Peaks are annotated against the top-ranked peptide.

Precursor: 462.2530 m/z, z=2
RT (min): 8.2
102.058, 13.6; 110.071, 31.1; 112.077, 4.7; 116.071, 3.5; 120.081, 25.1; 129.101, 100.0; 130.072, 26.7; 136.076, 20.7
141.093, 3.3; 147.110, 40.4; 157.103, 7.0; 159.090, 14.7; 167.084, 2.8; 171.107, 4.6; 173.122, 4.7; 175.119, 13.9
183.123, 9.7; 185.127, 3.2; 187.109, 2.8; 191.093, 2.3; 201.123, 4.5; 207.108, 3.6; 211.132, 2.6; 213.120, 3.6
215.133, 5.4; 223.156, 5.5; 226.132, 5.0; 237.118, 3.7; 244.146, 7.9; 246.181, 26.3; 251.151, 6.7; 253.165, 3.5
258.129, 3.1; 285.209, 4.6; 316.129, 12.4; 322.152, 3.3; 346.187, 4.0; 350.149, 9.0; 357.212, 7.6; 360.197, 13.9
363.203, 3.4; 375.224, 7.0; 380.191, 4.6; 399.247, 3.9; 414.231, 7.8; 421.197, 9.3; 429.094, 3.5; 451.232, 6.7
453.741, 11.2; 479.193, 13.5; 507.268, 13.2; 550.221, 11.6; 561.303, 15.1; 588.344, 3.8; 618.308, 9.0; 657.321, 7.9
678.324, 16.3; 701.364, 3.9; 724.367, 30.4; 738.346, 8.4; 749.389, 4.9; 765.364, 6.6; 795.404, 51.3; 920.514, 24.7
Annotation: y2 +VK (246.18); y3 +E (375.22); y4 +W (561.30); y5 +Y (724.37); y6 +A (795.40); b3 +KAY (363.20); b5 +WE (678.32); y1-H2O (129.10); y3-H2O (357.21); b6-H2O(2+) (380.19); parent-NH3(2+) (453.74); internal YWE (479.19); immonium Y (136.08); immonium W (159.09)
Best hit: KAYWEVK
Reliability: secure
Alternative assignments: none in contention
Elemental formula: C45H66N10O11; Precursor mass error: +0.2 ppm; Matched intensity: 43%; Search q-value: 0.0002; Residues whose order the peaks leave open: V6-K7

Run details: For digestion, trypsin was used.